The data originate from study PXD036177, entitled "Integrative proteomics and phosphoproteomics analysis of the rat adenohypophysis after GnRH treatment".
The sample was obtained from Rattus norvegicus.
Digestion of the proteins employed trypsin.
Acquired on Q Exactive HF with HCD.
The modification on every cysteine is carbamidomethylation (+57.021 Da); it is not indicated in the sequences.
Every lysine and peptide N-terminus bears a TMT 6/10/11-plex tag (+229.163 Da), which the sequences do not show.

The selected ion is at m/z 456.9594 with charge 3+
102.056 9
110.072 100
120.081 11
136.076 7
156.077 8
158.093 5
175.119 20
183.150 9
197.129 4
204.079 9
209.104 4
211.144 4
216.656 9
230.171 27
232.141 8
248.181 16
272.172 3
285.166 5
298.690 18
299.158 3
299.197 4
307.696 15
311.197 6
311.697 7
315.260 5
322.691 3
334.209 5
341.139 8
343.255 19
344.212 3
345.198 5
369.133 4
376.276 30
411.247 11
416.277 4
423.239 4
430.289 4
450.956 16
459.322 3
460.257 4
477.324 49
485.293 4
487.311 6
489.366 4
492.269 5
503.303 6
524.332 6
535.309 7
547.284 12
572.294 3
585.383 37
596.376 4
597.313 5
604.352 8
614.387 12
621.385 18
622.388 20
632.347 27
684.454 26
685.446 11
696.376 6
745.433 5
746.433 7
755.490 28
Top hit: ILEVAHTK - very high, 99%
Modifications: only the fixed ones
Mass error: +1.6 ppm
Share of listed intensity explained: 54%
Peaks accounted for:
102.056 → immonium E
110.072 → immonium H
209.104 → int AH
230.171 → whole tag
298.690 → y3-H2O++
307.696 → y3++
315.260 → a1
334.209 → y4-H2O++
343.255 → b1
376.276 → y1
450.956 → p-H2O+++
477.324 → y2
585.383 → b3
596.376 → y3-H2O
614.387 → y3
684.454 → b4
755.490 → b5
Apparently also in the isolation window: SVSELPIVHR (3+, m/z 455.94): y1 175.119, y3 411.247, b3 503.303, y4 524.332, y5 621.385, b4 632.347, b5 745.433